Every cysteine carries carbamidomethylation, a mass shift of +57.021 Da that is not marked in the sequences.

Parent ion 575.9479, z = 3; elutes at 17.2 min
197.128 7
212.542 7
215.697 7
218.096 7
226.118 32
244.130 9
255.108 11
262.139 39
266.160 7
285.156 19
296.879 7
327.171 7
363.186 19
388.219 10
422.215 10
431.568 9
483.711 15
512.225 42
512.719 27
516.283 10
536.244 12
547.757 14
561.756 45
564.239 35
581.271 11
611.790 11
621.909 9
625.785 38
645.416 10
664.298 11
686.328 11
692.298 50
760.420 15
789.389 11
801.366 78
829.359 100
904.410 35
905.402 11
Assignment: DRYEQHHGVQITDK
Probability correct: 99%
Formula: C73H112N24O25 | Calculated monoisotopic mass: 1724.8230 Da | Error: -0.7 ppm | Cleavages seen: 9 of 13 | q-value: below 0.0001 | Source protein: ATP-dependent Clp protease subunit, heat shock protein 100 (HSP100) (LMXM_08_29_1270, E9ALU6) | Residues: 354-367 | Neutral mass: 1724.822 Da | Residues whose order the peaks leave open: D1-E4, D13-K14
Fragment ions: 244.13 y2-18, 255.11 b2-17, 262.14 y2, 285.16 int GVQ, 363.19 y3, 422.22 int HGVQ, 483.71 b7^2, 512.23 b8^2, 536.24 a4, 561.76 b9^2, 564.24 b4, 625.79 b10^2, 692.30 b5, 760.42 y7, 801.37 a6, 829.36 b6

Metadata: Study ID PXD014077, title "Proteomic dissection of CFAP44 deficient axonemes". Origin (species): Leishmania mexicana MHOM/GT/2001/U1103. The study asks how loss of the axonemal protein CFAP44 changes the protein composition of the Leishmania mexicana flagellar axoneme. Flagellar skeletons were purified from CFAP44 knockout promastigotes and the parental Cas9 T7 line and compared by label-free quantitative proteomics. Experimental condition: strain: MHOM/GT/2001/U1103 Cas9 T7; material: flagellar skeletons (axonemes) of promastigotes; genotype: parental (Cas9 T7); extract: detergent- and salt-insoluble flagellar skeleton fraction. Enzyme: trypsin. Acquisition details: instrument Q Exactive, fragmentation HCD.